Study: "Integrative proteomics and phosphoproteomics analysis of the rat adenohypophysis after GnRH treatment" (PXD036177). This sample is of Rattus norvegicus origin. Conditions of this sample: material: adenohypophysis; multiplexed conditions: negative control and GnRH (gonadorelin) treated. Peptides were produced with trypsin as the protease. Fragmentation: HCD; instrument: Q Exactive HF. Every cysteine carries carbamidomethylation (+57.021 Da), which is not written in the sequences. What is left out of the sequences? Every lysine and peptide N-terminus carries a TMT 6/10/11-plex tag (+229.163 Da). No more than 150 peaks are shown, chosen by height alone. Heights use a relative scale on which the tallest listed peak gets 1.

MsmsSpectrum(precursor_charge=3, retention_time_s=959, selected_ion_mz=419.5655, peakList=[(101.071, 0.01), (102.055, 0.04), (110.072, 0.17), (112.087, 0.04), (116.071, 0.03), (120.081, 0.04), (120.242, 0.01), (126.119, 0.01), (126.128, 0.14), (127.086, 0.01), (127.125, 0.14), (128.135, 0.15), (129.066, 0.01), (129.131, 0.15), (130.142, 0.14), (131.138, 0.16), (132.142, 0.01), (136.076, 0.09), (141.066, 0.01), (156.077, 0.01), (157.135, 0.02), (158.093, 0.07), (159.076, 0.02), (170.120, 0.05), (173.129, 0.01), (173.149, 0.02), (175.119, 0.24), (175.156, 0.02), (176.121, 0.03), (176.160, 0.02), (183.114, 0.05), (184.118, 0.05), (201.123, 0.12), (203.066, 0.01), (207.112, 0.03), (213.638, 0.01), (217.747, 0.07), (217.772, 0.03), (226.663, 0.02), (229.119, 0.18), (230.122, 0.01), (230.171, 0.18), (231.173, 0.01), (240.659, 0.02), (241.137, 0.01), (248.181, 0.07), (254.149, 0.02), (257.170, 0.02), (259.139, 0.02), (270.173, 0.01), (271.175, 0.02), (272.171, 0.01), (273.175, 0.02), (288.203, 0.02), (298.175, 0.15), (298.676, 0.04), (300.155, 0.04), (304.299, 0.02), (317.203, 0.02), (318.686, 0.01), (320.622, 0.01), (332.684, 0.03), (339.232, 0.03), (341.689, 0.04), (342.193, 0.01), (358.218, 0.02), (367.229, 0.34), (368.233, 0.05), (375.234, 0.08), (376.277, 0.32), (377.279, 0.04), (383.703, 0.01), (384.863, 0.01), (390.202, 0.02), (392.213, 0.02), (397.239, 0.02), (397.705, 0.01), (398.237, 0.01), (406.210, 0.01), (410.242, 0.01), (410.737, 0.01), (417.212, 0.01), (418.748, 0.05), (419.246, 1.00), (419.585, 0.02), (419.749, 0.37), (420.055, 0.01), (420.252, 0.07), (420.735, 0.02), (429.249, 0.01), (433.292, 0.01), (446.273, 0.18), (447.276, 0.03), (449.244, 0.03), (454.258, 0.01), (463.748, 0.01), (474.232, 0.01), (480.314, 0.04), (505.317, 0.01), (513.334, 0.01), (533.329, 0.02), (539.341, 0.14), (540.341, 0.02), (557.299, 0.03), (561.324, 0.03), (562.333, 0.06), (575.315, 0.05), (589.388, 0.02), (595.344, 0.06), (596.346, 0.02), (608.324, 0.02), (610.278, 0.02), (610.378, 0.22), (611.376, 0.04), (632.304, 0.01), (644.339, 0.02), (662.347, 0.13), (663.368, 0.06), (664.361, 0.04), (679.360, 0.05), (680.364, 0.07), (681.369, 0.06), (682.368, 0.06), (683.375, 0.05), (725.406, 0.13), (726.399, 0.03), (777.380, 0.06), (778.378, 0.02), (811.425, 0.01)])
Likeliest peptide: HLDSEASIR
Est. probability: 0.99
Modified residues: only the fixed ones; Formula: C50[13C]4H90N15[15N]O18; Calculated mass: 1255.6724 Da; Precursor error: +1.8 ppm; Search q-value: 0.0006; Stretches of unproven order: none
Peak assignments: imm. E (102.06) | imm. H (110.07) | imm. R-NH3 (112.09) | tag reporter (126.12) | tag reporter (126.13) | tag reporter (127.13) | tag reporter (128.14) | tag reporter (129.13) | tag reporter (130.14) | tag reporter (131.14) | tag reporter M+1 (132.14) | y1-NH3 (158.09) | y1 (175.12) | y1 M+1 (176.12) | intact tag (230.17) | intact tag M+1 (231.17) | b2^2 (240.66) | y2-NH3 (271.18) | y2 (288.20) | b3^2 (298.18) | b3^2 M+1 (298.68) | b4-H2O^2 (332.68) | a1 (339.23) | b4^2 (341.69) | b4^2 M+1 (342.19) | b1 (367.23) | b1 M+1 (368.23) | y3 (375.23) | b5^2 (406.21) | y4-NH3 (429.25) | y4 (446.27) | y4 M+1 (447.28) | b2 (480.31) | y5-H2O (557.30) | y5 (575.32) | b3 (595.34) | b3 M+1 (596.35) | y6-H2O (644.34) | y6 (662.35) | b4-H2O (664.36) | y7 (777.38) | y7 M+1 (778.38) | b5 (811.43)